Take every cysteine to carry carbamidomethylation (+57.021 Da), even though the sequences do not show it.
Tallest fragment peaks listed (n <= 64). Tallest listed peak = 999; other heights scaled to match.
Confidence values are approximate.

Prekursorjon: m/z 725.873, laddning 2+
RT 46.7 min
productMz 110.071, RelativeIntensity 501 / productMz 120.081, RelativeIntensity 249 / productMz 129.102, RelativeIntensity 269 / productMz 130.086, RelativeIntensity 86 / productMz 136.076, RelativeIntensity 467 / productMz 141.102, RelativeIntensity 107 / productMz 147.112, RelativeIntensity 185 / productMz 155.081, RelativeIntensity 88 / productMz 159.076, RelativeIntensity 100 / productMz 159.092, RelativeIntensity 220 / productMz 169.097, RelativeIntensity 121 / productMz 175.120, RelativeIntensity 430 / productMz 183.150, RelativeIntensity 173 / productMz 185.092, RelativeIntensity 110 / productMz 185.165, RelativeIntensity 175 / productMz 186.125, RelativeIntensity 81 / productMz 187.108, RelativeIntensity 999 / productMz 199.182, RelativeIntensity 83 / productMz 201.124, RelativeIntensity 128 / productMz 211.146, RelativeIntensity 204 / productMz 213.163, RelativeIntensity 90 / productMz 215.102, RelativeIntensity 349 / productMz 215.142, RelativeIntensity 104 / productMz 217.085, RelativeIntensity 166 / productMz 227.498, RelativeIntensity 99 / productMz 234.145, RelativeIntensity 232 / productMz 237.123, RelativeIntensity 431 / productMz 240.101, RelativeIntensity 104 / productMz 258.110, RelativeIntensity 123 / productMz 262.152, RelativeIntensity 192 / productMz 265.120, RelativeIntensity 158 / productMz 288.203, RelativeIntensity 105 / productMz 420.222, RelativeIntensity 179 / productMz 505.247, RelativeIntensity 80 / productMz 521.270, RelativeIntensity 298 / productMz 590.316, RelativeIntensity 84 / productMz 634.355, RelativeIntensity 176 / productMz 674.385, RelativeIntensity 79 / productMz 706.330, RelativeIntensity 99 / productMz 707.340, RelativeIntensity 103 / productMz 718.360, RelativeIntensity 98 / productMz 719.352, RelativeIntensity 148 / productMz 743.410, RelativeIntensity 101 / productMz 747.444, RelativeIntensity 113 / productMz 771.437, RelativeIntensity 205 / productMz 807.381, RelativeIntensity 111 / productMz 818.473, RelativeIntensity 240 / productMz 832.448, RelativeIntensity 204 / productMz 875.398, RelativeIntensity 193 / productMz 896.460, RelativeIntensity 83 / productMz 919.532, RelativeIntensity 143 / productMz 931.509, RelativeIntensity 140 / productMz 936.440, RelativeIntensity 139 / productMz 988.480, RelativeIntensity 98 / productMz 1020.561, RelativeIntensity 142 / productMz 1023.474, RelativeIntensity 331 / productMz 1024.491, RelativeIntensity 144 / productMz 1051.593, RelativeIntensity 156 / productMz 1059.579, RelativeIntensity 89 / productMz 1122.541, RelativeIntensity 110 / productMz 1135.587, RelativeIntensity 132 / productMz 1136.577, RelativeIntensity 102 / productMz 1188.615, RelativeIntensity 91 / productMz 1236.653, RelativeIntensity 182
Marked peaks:
147.112 y1+ +K
234.145 y2+ +S
420.222 y3+ +W
521.270 y4+ +T
634.355 y5+ +I
747.444 y6+ +L
818.473 y7+ +A
919.532 y8+ +T
1020.561 y9+ +T
1135.587 y10+ +D
1236.653 y11+ +T
215.102 b2+ +DV
129.102 y1-H2O+
130.086 y1-NH3+
187.108 a2+
159.092 immonium W
Peptide: DVTDTTALITWSK, confident
Formula: C64H103N15O23 | Theoretical neutral mass: 1449.7351 Da | Bond coverage: 11 of 12 | Protein match: Tenascin (TNC, F1MRZ6) | Protein positions: 813-825 | Protein's organism: Bos taurus | Measured neutral mass: 1449.731 Da

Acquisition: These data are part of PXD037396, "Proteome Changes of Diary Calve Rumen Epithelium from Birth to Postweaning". Sample: Bos taurus. Sample details: strain: Holstein; material: rumen epithelium. The proteins were cleaved with trypsin. Precursors were fragmented using HCD; instrument: Q Exactive HF.